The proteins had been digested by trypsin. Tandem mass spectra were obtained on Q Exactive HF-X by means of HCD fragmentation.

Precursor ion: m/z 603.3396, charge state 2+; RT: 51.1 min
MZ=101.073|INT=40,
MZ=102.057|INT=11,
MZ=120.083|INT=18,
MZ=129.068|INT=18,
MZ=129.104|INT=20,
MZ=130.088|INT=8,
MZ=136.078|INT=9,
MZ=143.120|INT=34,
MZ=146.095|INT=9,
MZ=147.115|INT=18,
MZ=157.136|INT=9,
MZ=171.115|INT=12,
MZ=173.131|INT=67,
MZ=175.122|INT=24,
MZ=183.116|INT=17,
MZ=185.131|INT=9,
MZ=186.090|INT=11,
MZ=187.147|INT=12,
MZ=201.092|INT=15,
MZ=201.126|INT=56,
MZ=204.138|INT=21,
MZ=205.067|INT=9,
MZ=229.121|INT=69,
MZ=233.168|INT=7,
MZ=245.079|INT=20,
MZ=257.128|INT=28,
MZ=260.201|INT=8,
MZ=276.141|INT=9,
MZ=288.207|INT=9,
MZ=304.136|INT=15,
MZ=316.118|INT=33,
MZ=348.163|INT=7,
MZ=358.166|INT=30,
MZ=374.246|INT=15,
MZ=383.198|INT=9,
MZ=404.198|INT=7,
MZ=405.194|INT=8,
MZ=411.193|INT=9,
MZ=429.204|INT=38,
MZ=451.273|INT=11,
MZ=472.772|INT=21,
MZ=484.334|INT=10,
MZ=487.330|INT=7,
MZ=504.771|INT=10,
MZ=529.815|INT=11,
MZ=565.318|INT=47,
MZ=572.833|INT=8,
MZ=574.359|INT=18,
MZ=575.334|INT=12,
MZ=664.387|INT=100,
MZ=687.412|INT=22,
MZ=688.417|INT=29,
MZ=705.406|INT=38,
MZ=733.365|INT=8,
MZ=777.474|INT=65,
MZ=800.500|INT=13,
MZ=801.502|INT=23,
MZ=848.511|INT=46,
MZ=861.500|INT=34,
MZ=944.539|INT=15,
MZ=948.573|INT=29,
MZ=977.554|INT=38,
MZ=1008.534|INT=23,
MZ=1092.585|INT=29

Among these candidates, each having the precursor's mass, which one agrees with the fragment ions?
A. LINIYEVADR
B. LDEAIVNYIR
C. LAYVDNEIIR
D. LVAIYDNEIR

Result: B, LDEAIVNYIR.

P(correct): 99%
Assignments:
- E immonium, 102.057
- Y immonium, 136.078
- int(AI-CO), 157.136
- y1, 175.122
- int(AI), 185.131
- int(EA), 201.092
- a2, 201.126
- b2, 229.121
- int(DE), 245.079
- y2, 288.207
- int(DEA), 316.118
- b3, 358.166
- b4-H2O, 411.193
- b4, 429.204
- y3, 451.273
- y4, 565.318
- y5, 664.387
- y6, 777.474
- y7, 848.511
- y8, 977.554
- y9, 1092.585
Probably mixed in: AGQFILNEALK [z=2] - b2 129.068, y1 147.115, b3 257.128, y2 260.201, b4 404.198, y6 687.412, y7 800.500